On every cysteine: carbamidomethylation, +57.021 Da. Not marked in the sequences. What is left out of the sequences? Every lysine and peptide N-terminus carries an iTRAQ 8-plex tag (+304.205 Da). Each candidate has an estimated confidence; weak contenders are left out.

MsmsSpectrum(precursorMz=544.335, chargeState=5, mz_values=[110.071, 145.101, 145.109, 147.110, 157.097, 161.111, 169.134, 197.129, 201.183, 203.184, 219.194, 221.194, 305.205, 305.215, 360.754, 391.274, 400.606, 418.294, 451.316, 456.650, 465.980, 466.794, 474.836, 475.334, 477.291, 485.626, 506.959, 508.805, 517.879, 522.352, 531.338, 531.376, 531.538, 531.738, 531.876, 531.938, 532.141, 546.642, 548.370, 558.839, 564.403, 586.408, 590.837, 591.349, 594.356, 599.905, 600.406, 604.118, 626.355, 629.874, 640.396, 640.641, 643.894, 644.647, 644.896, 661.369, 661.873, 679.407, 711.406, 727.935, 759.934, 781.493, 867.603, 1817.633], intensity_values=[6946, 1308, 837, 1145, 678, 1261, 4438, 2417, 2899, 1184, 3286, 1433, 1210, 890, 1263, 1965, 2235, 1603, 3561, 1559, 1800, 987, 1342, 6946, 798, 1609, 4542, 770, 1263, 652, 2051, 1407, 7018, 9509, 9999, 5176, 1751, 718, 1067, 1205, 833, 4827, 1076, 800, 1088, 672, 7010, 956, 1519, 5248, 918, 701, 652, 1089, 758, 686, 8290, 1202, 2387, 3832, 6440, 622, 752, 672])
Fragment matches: 531.876 b4^2, 531.738 precursor-64^5+i, 661.873 y9^2, 531.538 precursor-64^5, 600.406 b5^2, 110.071 immonium H, 475.334 b3^2, 759.934 y11^2, 629.874 y9-64^2, 531.938 precursor-64^5+2i, 506.959 y11^3, 169.134 int(PV-28), 727.935 y11-64^2, 451.316 y1, 197.129 int(PV), 711.406 y10^2, 400.606 b5^3, 465.980 b7^3, 532.141 precursor-64^5+3i, 418.294 b1, 626.355 y8^2, 360.754 y3^2, 558.839 y7-64^2, 679.407 y10-64^2, 594.356 y8-64^2, 590.837 y7^2, 466.794 y5^2, 305.215 whole tag, 564.403 y2, 508.805 y6-17^2
Likeliest peptide: LVKLHPVAAM[+15.9949]TPDRLK, probability 95%
Modifications: oxidation on M10 | Chemical formula: C102[13C]21H213N32[15N]3O30S | Theoretical neutral mass: 2716.6554 Da | Residues whose order the peaks leave open: V2-K3, M10-T11, P12-D13

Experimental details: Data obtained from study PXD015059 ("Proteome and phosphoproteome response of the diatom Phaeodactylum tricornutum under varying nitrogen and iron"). The sample derives from Phaeodactylum tricornutum. Sample details: material: cells; fraction: fraction 3. MS instrument: LTQ Orbitrap Velos.